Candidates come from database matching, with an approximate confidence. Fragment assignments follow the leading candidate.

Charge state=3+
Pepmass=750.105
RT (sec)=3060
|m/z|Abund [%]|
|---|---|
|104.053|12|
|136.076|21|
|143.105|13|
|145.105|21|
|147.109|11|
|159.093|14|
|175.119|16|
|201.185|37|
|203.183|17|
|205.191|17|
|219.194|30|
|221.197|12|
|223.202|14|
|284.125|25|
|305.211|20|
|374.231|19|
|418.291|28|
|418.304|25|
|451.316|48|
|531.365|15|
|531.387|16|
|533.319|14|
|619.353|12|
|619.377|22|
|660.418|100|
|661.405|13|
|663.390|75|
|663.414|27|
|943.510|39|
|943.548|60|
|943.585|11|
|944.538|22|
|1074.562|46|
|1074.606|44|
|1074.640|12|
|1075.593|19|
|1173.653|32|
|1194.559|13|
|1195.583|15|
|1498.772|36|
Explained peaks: 451.316 = y1+, 663.390 = y3+, 418.291 = b1+, 531.387 = b2+, 660.418 = b3+, 943.548 = b6+, 1074.562 = b7+, 1173.653 = b8+, 104.053 = imm. M, 305.211 = cleaved tag
Top candidate: [+304.2054]-LLEPADMVLLSVPDK[+304.2054] (0.99)
Modifications: an iTRAQ 8-plex tag on the N-terminus and an iTRAQ 8-plex tag on K15
Monoisotopic mass: 2247.3010 Da
Share of listed intensity explained: 42%
Cleavages seen: 8 of 14
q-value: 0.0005
Species: Felis catus
Measured neutral mass: 2247.293 Da
Residues the ladder does not order: P4-D6, L9-V12, P13-D14

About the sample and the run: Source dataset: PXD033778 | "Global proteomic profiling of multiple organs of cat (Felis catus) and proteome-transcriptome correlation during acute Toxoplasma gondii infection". Taxon: Felis catus. Tissue lysed in urea/thiourea, trypsin digestion, 8-plex iTRAQ labelling, SCX into 20 fractions, nanoLC on C18, TripleTOF 5600 data-dependent acquisition. Recorded for this sample: time: 7 days post-infection. The protein sample was treated with trypsin for digestion. Which instrument? TripleTOF 5600.